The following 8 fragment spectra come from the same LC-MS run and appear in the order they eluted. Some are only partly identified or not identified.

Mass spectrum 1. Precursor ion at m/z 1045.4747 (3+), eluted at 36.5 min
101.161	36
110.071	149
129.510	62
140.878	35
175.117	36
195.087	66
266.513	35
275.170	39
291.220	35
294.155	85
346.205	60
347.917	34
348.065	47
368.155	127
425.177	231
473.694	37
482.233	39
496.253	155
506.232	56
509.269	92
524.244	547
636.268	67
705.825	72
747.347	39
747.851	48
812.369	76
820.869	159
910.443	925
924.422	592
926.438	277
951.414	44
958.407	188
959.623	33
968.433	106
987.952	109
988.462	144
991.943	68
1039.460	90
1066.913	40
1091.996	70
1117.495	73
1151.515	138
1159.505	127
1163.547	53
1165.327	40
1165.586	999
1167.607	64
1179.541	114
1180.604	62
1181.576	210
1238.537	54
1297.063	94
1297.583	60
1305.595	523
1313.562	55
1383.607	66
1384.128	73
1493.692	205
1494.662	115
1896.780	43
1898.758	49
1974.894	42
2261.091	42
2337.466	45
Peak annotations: 275.170 is y2 +QK, 346.205 is y3 +A, 509.269 is y4 +Y, 812.369 is y7 +STD, 1151.515 is y11, 1493.692 is y15, 747.347 is y15^2+, 1974.894 is y19, 987.952 is y19^2+, 1091.996 is y21^2+ +AH, 1305.595 is y25^2+, 1383.607 is y27^2+ +GV, 368.155 is b3 +TEH, 425.177 is b4 +G, 524.244 is b5 +V, 951.414 is b9, 1159.505 is b11 +AH, 820.869 is b15^2+, 991.943 is b19^2+, 1297.063 is y25-17^2+, 506.232 is b5-18, 1238.537 is b12-18, 1494.662 is b14-18, 747.851 is b14-18^2+, 1117.495 is b22-17^2+, 1039.460 is p-17^3+, 294.155 is internal HGV, 482.233 is internal PQQQ, 636.268 is internal PSQDAH, 110.071 is Imm-H, 988.462 is y19^2+ 13C
Interpretation: TEHGVPSQDAHPQQQPSASPNGASTDYAQK picked at isotope +1
Confidence: very likely
PTMs: none
Explained intensity: 44%
Backbone bonds with an ion: 11 of 29
Protein: J domain-containing protein (AXG93_684s1160, A0A176W703)
Organism: Marchantia polymorpha

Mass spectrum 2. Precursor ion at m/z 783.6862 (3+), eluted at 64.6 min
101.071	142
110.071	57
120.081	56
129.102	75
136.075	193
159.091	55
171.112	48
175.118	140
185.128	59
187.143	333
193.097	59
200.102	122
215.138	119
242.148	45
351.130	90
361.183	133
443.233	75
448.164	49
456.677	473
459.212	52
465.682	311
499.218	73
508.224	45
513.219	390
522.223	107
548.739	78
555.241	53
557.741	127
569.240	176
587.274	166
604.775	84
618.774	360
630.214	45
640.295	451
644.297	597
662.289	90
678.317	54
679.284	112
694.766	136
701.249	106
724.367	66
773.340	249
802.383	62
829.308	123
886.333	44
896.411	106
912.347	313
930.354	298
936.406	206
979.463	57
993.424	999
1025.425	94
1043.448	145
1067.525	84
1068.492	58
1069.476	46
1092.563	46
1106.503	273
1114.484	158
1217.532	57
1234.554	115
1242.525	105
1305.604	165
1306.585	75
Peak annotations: 175.118 is y1 +R, 361.183 is y3 +GE, 587.274 is y5 +PE, 644.297 is y6 +G, 773.340 is y7 +E, 936.406 is y8 +Y, 993.424 is y9 +G, 1106.503 is y10 +L, 1234.554 is y11 +Q, 1305.604 is y12 +A, 630.214 is b5, 701.249 is b6 +A, 351.130 is b6^2+, 829.308 is b7 +Q, 930.354 is b8 +T, 465.682 is b8^2+, 1043.448 is b9 +I, 522.223 is b9^2+, 1114.484 is b10 +A, 557.741 is b10^2+, 1242.525 is b11 +Q, 678.317 is b12^2+ +L, 1217.532 is y11-17, 912.347 is b8-18, 456.677 is b8-18^2+, 1025.425 is b9-18, 513.219 is b9-18^2+, 548.739 is b10-18^2+, 171.112 is internal LG, 185.128 is internal IA, 187.143 is internal TI-28, 200.102 is internal AQ, 215.138 is internal TI, 242.148 is internal QL, 101.071 is Imm-Q, 110.071 is Imm-H, 136.075 is Imm-Y
Interpretation: HTEM(ox)DAQTIAQLGYEGPEGER picked at isotope +1
Confidence: very likely
PTMs: oxidation on M4
Explained intensity: 73%
Backbone bonds with an ion: 14 of 20
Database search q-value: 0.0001
Protein: Uncharacterized protein (AXG93_203s1140, A0A176VIS7)
Organism: Marchantia polymorpha

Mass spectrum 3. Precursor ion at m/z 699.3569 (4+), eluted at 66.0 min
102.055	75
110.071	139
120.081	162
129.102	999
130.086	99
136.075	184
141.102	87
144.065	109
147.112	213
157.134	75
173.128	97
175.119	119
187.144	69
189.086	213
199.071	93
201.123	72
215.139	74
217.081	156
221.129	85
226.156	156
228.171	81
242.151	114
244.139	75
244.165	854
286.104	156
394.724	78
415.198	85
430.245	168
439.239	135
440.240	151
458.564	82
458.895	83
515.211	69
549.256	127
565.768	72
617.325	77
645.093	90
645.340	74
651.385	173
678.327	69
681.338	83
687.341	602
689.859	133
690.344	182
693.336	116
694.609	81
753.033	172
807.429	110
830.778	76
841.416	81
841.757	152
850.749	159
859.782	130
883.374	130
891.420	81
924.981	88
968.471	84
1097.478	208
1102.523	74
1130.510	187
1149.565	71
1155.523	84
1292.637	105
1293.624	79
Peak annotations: 147.112 is y1 +K, 244.165 is y2 +P, 651.385 is y7, 394.724 is y8^2+ +H, 430.245 is y9^2+ +A, 687.341 is y15^2+, 458.564 is y15^3+, 924.981 is y19^2+, 830.778 is y25^3+, 859.782 is y26^3+ +S, 217.081 is b2 +DT, 1292.637 is b12, 753.033 is b23^3+, 850.749 is b26^3+ +PPV, 129.102 is y1-18, 130.086 is y1-17, 226.156 is y2-18, 199.071 is b2-18, 286.104 is b3-18, 189.086 is a2, 694.609 is p-18^4+, 187.144 is internal IT-28, 215.139 is internal IT, 228.171 is internal VK, 515.211 is internal PGSTGD, 110.071 is Imm-H, 120.081 is Imm-F, 458.895 is y15^3+ 13C
Interpretation: DTSADVDKITFVKPGSTGDAHGGPPVPK picked at isotope +1
Confidence: very likely
PTMs: none
Explained intensity: 59%
Backbone bonds with an ion: 11 of 27
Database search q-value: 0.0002

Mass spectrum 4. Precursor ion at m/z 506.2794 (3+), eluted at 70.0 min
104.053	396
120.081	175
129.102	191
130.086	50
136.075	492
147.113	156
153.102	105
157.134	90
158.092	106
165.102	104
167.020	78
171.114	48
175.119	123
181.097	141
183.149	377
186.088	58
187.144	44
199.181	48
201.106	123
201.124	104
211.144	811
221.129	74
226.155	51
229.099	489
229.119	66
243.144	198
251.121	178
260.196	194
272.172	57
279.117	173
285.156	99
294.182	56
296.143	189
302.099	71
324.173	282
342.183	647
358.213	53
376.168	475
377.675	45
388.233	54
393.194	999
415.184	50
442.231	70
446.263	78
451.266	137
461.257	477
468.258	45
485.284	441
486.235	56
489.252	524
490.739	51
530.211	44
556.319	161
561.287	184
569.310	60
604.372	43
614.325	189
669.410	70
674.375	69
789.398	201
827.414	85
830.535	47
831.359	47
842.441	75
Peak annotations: 147.113 is y1 +K, 260.196 is y2 +I, 446.263 is y4 +AD, 561.287 is y5 +D, 674.375 is y6 +L, 789.398 is y7 +D, 226.155 is b2 +KP, 451.266 is b4 +PQ, 614.325 is b5 +Y, 842.441 is b7 +LD, 129.102 is y1-18, 130.086 is y1-17, 153.102 is b3-18^2+, 136.075 is Imm-Y
Interpretation: KPPQYLDLDADIK picked at isotope +1
Confidence: very likely
PTMs: none
Explained intensity: 19%
Backbone bonds with an ion: 9 of 12
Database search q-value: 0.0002
Protein: AAA+ ATPase domain-containing protein (AXG93_3559s1040, A0A176WL01)
Organism: Marchantia polymorpha

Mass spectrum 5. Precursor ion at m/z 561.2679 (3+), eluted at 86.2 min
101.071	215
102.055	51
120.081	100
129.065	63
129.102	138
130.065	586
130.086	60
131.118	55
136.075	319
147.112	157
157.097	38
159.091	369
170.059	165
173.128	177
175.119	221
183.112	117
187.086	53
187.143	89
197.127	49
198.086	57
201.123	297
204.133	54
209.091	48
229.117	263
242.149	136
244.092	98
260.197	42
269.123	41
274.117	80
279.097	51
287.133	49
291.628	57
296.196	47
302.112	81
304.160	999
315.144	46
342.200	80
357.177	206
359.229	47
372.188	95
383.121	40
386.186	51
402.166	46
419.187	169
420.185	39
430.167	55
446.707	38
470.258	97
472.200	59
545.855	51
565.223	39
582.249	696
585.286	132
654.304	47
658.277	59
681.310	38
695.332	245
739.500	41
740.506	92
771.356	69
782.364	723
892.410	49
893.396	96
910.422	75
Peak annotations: 175.119 is y1 +R, 304.160 is y2 +E, 419.187 is y3 +D, 582.249 is y4 +Y, 291.628 is y4^2+, 695.332 is y5 +I, 782.364 is y6 +S, 910.422 is y7 +Q, 229.117 is b2 +LD, 342.200 is b3 +L, 470.258 is b4 +Q, 585.286 is b5 +D, 771.356 is b6 +W, 287.133 is y2-17, 565.223 is y4-17, 892.410 is y7-18, 893.396 is y7-17, 446.707 is y7-18^2+, 201.123 is a2, 242.149 is internal LQ, 244.092 is internal QD, 274.117 is internal DW-28, 279.097 is internal YD, 302.112 is internal DW, 315.144 is internal WQ, 357.177 is internal DLQ, 430.167 is internal QDW, 472.200 is internal DLQD, 101.071 is Imm-Q, 102.055 is Imm-E, 136.075 is Imm-Y, 159.091 is Imm-W
Interpretation: LDLQDWQSIYDER picked at isotope +1
Confidence: near certain
PTMs: none
Explained intensity: 69%
Backbone bonds with an ion: 11 of 12
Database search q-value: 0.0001
Protein: ACT domain-containing protein (AXG93_3491s1010, A0A176VPN1)
Organism: Marchantia polymorpha

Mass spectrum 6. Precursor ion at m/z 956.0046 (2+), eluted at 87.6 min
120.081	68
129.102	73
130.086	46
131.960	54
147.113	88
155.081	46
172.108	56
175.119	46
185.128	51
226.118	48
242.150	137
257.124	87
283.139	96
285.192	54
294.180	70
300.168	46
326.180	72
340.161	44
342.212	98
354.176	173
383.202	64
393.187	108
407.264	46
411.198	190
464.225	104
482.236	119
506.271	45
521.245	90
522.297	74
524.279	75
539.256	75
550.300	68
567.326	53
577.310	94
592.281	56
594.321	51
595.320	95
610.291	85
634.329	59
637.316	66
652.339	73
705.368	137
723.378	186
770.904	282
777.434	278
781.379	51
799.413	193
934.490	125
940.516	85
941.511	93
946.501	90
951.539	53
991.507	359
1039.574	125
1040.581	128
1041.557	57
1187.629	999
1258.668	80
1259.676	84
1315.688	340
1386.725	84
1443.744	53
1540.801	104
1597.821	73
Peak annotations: 147.113 is y1 +K, 294.180 is y2 +F, 407.264 is y3 +L, 522.297 is y4 +D, 637.316 is y5 +D, 934.490 is y8 +PSL, 991.507 is y9 +G, 1187.629 is y11 +PV, 594.321 is y11^2+, 1258.668 is y12 +A, 1315.688 is y13 +G, 1386.725 is y14 +A, 1443.744 is y15 +G, 1540.801 is y16 +P, 770.904 is y16^2+, 1597.821 is y17 +G, 799.413 is y17^2+, 185.128 is b2 +IA, 242.150 is b3 +G, 524.279 is b7, 595.320 is b8 +A, 652.339 is b9 +G, 723.378 is b10 +A, 129.102 is y1-18, 130.086 is y1-17, 506.271 is b7-18, 577.310 is b8-18, 634.329 is b9-18, 705.368 is b10-18, 567.326 is a8, 946.501 is p-18^2+, 155.081 is internal GP, 226.118 is internal AGP, 257.124 is internal AGAG, 283.139 is internal GAGP, 354.176 is internal PGAGA, 120.081 is Imm-F, 1259.676 is y12 13C
Interpretation: IAGAGPGAGAPVGPSLDDLFK picked at isotope +1
Confidence: near certain
PTMs: none
Explained intensity: 68%
Backbone bonds with an ion: 16 of 20
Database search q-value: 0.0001

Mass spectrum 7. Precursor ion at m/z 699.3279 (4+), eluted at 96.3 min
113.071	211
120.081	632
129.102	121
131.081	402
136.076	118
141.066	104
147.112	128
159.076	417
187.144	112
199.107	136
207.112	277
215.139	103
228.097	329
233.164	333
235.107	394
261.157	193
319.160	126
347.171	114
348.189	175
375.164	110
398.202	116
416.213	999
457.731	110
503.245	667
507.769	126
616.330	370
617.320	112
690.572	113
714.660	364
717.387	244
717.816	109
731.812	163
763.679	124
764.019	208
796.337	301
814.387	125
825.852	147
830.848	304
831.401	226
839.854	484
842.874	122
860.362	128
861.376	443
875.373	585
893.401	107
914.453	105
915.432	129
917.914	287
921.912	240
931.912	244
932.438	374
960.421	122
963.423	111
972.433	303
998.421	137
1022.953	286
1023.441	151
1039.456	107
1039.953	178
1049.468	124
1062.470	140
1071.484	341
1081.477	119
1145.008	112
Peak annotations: 147.112 is y1 +K, 319.160 is y3 +GD, 416.213 is y4 +P, 503.245 is y5 +S, 616.330 is y6 +L, 842.874 is y16^2+, 893.401 is y17^2+ +T, 921.912 is y18^2+ +G, 972.433 is y19^2+ +T, 1022.953 is y20^2+ +T, 1071.484 is y21^2+ +P, 1145.008 is y22^2+ +F, 159.076 is b2 +GT, 129.102 is y1-18, 398.202 is y4-18, 814.387 is y8-17, 914.453 is y9-18, 915.432 is y9-17, 457.731 is y9-18^2+, 963.423 is y19-18^2+, 1062.470 is y21-18^2+, 141.066 is b2-18, 228.097 is b3-18, 375.164 is b4-18, 131.081 is a2, 187.144 is internal LT-28, 199.107 is internal PT, 207.112 is internal SF-28, 215.139 is internal LT, 233.164 is internal FI-28, 235.107 is internal SF, 261.157 is internal FI, 348.189 is internal SFI, 120.081 is Imm-F
Interpretation: GTSFIFPTTGTGAWESALTNTLSPGDK, carrying a calcium ion in place of two protons (+37.947 Da) at an undetermined site
Confidence: very likely

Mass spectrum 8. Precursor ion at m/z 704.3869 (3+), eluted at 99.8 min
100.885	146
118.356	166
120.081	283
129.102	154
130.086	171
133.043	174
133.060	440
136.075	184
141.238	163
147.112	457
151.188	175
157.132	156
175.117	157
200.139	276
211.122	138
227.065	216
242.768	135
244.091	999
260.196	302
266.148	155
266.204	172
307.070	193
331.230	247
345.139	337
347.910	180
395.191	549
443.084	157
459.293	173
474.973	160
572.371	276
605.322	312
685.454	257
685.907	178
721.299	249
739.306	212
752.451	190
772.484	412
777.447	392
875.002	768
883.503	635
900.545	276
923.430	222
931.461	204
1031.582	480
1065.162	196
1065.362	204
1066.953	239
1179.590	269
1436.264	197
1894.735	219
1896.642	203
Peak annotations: 147.112 is y1 +K, 260.196 is y2 +L, 331.230 is y3 +A, 459.293 is y4 +Q, 572.371 is y5 +L, 685.454 is y6 +L, 772.484 is y7 +S, 900.545 is y8 +Q, 1031.582 is y9 +M, 685.907 is y12^2+ +P(ox)LI, 244.091 is b2 +DQ, 345.139 is b3 +T, 129.102 is y1-18, 130.086 is y1-17, 227.065 is b2-17, 721.299 is b7-18, 266.148 is internal PPA, 395.191 is internal PPAE
Interpretation: DQTPPAEP(ox)LIMQSLLQALK picked at isotope +2
Confidence: toss-up
Alternatives: DQTPPAEPLIM(ox)QSLLQALK picked at isotope +2 (toss-up)
Too few site-determining ions to place the modification firmly.

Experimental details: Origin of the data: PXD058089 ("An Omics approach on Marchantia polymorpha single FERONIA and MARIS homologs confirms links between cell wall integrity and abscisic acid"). Source organism: Marchantia polymorpha. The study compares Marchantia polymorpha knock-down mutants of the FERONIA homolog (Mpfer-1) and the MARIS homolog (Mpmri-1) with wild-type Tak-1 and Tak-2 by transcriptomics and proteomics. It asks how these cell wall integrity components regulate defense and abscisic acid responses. Sample conditions: run type: fraction series; material: thallus with rhizoids; pooled conditions: Tak-1, Tak-2, Mpfer-1, Mpmri-1; extract: strong cation exchange fractionation; fraction: SCX fraction 7. enzyme=trypsin. How were the spectra acquired? On Q Exactive Plus, using HCD.